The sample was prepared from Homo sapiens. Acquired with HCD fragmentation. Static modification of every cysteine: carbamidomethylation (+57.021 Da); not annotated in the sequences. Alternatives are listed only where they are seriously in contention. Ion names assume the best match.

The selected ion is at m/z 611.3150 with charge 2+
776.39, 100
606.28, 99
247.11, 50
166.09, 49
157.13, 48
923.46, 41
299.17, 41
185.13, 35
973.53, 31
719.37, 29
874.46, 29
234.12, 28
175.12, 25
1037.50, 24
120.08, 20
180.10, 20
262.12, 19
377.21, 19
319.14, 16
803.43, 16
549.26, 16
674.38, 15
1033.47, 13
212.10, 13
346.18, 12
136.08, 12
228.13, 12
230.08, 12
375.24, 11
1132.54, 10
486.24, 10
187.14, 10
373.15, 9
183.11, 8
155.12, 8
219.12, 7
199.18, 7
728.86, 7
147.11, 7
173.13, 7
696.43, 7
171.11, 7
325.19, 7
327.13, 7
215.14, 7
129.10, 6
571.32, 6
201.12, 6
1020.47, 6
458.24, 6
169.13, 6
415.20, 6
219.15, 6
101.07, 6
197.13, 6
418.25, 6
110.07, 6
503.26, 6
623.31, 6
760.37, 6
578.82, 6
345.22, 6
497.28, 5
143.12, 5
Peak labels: {"y1": 175.12, "y3": 377.21, "y5": 549.26, "y6": 606.28, "y7": 719.37, "y8": 776.39, "y9": 923.46, "y10": 1037.50, "b2": 185.13, "b3": 299.17, "b5": 503.26, "y10-NH3": 1020.47, "b5-NH3": 486.24, "a2": 157.13, "int. GI-CO": 143.12, "int. GI": 171.11, "int. LN": 228.13, "int. NF-CO": 234.12, "int. NF": 262.12, "int. NFG": 319.14, "Imm-F": 120.08}
Sequences that fit: {"ALNFGIGGDTTR": "very high"}
Chemical formula: C52H84N16O18
Mass error: +0.4 ppm
Share of listed intensity explained: 55%
Bonds covered: 8 of 11
Protein: Platelet-activating factor acetylhydrolase IB subunit alpha2 (PAFAH1B2, P68402)
Taxon: Homo sapiens